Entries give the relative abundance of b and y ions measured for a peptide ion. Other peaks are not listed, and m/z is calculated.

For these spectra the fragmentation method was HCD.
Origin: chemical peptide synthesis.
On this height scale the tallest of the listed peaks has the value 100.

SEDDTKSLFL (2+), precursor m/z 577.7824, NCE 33
peak 132.102 59 <y1> / peak 217.082 100 <b2> / peak 279.170 57 <y2> /
peak 332.109 26 <b3> / peak 447.136 9 <b4> / peak 548.183 17 <b5> /
peak 607.381 16 <y5> / peak 676.278 13 <b6> / peak 708.429 18 <y6> /
peak 763.310 27 <b7> / peak 876.395 34 <b8> / peak 938.483 40 <y8> /
peak 1023.463 10 <b9>

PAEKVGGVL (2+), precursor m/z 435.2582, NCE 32
peak 132.102 100 <y1> / peak 169.097 53 <b2> / peak 231.170 13 <y2> /
peak 291.666 2 <b6++> / peak 298.140 28 <b3> / peak 320.177 10 <b7++> /
peak 345.213 2 <y4> / peak 369.711 16 <b8++> / peak 426.235 24 <b4> /
peak 444.282 9 <y5> / peak 525.303 20 <b5> / peak 572.377 25 <y6> /
peak 582.325 9 <b6> / peak 639.346 45 <b7> / peak 701.419 45 <y7> /
peak 738.414 42 <b8> / peak 772.456 82 <y8>

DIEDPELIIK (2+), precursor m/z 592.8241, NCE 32
peak 147.113 14 <y1> / peak 229.118 55 <b2> / peak 260.197 14 <y2> /
peak 356.734 21 <y6++> / peak 358.161 10 <b3> / peak 373.281 14 <y3> /
peak 486.365 14 <y4> / peak 712.460 100 <y6> / peak 827.487 34 <y7> /
peak 956.530 72 <y8>

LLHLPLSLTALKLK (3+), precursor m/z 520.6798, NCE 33
peak 147.113 16 <y1> / peak 227.175 13 <b2> / peak 260.197 18 <y2> /
peak 286.710 5 <y5++> / peak 287.689 6 <b5++> / peak 337.234 19 <y6++> /
peak 344.231 1 <b6++> / peak 364.234 59 <b3> / peak 387.747 8 <b7++> /
peak 388.292 18 <y3> / peak 393.776 6 <y7++> / peak 437.292 3 <y8++> /
peak 477.318 50 <b4> / peak 501.376 40 <y4> / peak 542.360 13 <y10++> /
peak 572.413 60 <y5> / peak 574.371 12 <b5> / peak 598.902 12 <y11++> /
peak 667.432 7 <y12++> / peak 673.461 100 <y6> / peak 687.455 15 <b6> /
peak 774.487 34 <b7> / peak 786.545 17 <y7> / peak 873.577 20 <y8> /
peak 887.571 10 <b8> / peak 1083.714 18 <y10>

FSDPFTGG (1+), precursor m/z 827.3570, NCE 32
peak 133.061 2 <y2> / peak 234.108 29 <y3> / peak 235.108 4 <b2> /
peak 350.135 30 <b3> / peak 381.177 12 <y4> / peak 447.187 28 <b4> /
peak 478.230 100 <y5> / peak 593.257 12 <y6> / peak 594.256 22 <b5> /
peak 695.304 20 <b6> / peak 752.325 6 <b7>

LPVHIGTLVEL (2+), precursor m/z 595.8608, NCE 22
peak 132.102 11 <y1> / peak 211.144 1 <b2> / peak 261.145 24 <y2> /
peak 360.213 6 <y3> / peak 416.258 6 <b8++> / peak 447.271 2 <b4> /
peak 465.792 20 <b9++> / peak 473.297 1 <y4> / peak 530.313 100 <b10++> /
peak 539.319 8 <y10++> / peak 560.355 5 <b5> / peak 617.377 1 <b6> /
peak 631.366 1 <y6> / peak 718.425 5 <b7> / peak 831.509 19 <b8> /
peak 881.509 2 <y8> / peak 930.577 65 <b9> / peak 980.578 1 <y9> /
peak 1059.620 20 <b10> / peak 1077.630 2 <y10>

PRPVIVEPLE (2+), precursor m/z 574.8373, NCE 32
peak 148.060 12 <y1> / peak 254.161 8 <b2> / peak 261.145 12 <y2> /
peak 282.187 2 <b5++> / peak 331.721 5 <b6++> / peak 358.197 36 <y3> /
peak 396.242 14 <b7++> / peak 444.769 15 <b8++> / peak 450.282 5 <b4> /
peak 487.240 2 <y4> / peak 563.366 22 <b5> / peak 662.435 25 <b6> /
peak 791.477 100 <b7> / peak 1001.614 7 <b9>

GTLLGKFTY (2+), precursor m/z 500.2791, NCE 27
peak 159.076 11 <b2> / peak 182.081 29 <y1> / peak 272.160 18 <b3> /
peak 283.129 8 <y2> / peak 364.703 3 <y6++> / peak 385.245 6 <b4> /
peak 421.245 11 <y7++> / peak 430.197 5 <y3> / peak 558.292 5 <y4> /
peak 570.361 1 <b6> / peak 615.314 100 <y5> / peak 717.429 7 <b7> /
peak 728.398 60 <y6> / peak 818.477 15 <b8> / peak 841.482 19 <y7>

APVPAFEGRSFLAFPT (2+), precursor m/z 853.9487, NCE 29
peak 169.097 40 <b2> / peak 217.118 100 <y2> / peak 268.166 17 <b3> /
peak 364.187 17 <y3> / peak 436.255 2 <b5> / peak 580.298 2 <b11++> /
peak 583.324 1 <b6> / peak 636.840 7 <b12++> / peak 672.359 13 <b13++> /
peak 720.370 7 <y13++> / peak 745.893 7 <b14++> / peak 794.420 1 <b15++> /
peak 995.531 5 <y9> / peak 1124.573 4 <y10> / peak 1159.589 2 <b11> /
peak 1271.642 5 <y11> / peak 1272.674 7 <b12> / peak 1342.679 4 <y12> /
peak 1343.711 17 <b13> / peak 1439.732 48 <y13> / peak 1490.779 29 <b14> /
peak 1538.800 5 <y14>